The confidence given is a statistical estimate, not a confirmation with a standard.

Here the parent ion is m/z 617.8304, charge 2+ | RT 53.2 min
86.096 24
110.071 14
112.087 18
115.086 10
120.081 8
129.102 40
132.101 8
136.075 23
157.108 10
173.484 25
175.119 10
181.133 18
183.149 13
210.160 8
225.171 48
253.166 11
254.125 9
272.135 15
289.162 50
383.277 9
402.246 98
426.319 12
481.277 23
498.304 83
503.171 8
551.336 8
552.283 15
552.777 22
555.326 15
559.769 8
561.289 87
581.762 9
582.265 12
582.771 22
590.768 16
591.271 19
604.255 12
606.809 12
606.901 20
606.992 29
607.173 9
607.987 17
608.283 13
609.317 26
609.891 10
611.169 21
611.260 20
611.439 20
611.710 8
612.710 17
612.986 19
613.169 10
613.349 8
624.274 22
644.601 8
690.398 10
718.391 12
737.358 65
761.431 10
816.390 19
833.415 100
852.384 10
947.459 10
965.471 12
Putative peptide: RLLDGYDNRL
Confidence: 0.99
PTMs: none | Elemental formula: C53H87N17O17 | Bond coverage: 8 of 9 | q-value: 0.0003 | Neutral mass: 1233.646 Da | Stretches of unproven order: R1-L2
Peak assignments: imm L/I (86.096); imm R-NH3 (112.087); y1 (132.101); imm Y (136.075); b2-NH3 (253.166); b3 (383.277); y3 (402.246); b4-NH3 (481.277); b4 (498.304); b9²⁺ (552.283); b5 (555.326); p-NH3²⁺ (609.317); a6 (690.398); b6 (718.391); y6 (737.358); b7-NH3 (816.390); b7 (833.415); y7 (852.384); b8 (947.459); y8 (965.471)

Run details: The sample material stems from Homo sapiens. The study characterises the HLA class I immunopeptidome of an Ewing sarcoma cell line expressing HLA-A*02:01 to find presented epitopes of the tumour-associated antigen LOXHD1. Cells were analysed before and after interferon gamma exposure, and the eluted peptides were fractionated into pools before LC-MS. Experimental condition: run type: fraction series; strain: SK-N-MC expressing HLA-A*02:01; material: cells; health: Ewing sarcoma; treatment: interferon gamma; dose: 100 IU/mL; time: 24 h; extract: HLA class I peptides (bb7.2 immunoprecipitation); fraction: 9. Enzyme: none (no digestion step). Fragmentation was carried out by HCD, with Orbitrap Fusion as the instrument.